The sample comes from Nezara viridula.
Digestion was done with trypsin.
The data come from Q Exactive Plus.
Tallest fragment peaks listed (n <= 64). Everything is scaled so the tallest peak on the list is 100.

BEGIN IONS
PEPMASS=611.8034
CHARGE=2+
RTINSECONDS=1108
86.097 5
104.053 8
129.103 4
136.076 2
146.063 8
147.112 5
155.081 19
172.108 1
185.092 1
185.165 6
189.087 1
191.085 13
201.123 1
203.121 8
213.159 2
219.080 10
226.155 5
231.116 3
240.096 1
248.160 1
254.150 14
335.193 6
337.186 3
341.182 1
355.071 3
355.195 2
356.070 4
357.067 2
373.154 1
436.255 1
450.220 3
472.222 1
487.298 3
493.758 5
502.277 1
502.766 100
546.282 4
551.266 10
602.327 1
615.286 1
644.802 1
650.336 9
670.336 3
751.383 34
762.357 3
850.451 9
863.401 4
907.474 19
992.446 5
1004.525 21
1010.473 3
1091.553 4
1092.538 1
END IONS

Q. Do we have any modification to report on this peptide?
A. Yes, this peptide has deamidation on N9.

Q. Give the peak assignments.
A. 104.05 (immonium M), 129.10 (y1-H2O), 147.11 (y1), 155.08 (internal PG), 185.09 (internal SP), 189.09 (internal ST), 191.09 (a2), 201.12 (internal VT), 219.08 (b2), 248.16 (y2), 254.15 (internal PGV), 335.19 (y3), 341.18 (internal SPGV), 355.20 (internal PGVT), 373.15 (b4), 450.22 (y4), 472.22 (b5), 493.76 (y10-H2O++), 502.77 (y10++), 546.28 (y11++), 551.27 (y5), 650.34 (y6), 751.38 (y7), 850.45 (y8), 907.47 (y9), 1004.53 (y10), 1091.55 (y11)

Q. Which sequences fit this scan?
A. MSPGVTVTN(deam)STK, almost certain, 99%